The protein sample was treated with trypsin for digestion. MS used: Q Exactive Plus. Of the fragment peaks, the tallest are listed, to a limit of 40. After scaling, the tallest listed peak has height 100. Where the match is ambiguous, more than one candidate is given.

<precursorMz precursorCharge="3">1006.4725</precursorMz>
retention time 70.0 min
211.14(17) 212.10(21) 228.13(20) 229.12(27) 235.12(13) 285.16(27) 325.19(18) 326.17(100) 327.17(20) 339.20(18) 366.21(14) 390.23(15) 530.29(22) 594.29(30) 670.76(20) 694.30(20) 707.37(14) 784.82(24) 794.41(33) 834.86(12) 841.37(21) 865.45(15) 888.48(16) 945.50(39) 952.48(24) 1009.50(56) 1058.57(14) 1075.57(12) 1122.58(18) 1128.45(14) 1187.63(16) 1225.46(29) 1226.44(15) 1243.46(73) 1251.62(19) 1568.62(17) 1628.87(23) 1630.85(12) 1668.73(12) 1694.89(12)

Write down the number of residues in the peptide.
Peptide length = 29 residues.

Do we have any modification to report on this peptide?
Yes. The peptide carries the following: carbamidomethylation on C6 and oxidation on M25.

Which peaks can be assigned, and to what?
390.23 = y4; 594.29 = y6; 707.37 = y7; 794.41 = y8; 865.45 = y9; 952.48 = y10; 1009.50 = y11; 1122.58 = y12; 1251.62 = y13; 235.12 = b2; 694.30 = b6; 841.37 = b7; 1128.45 = b10; 1243.46 = b11; 670.76 = b12++; 1568.62 = b14; 784.82 = b14++; 530.29 = y6-CH4SO; 945.50 = y11-CH4SO; 1058.57 = y12-CH4SO; 1225.46 = b11-H2O; 211.14 = int(PI); 229.12 = int(ID); 326.17 = int(DPI)

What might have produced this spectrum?
HPELGC(cam)FGDDDPIDVVEIGSASLGM(ox)GSVK
Assignment confidence: 99%

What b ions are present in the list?
b2, b6, b7, b10, b11, b12 and b14.

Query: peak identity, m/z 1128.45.
mz=1128.45; ion=b10; description=the first 10 residues (HPELGCFGDD), charge 1+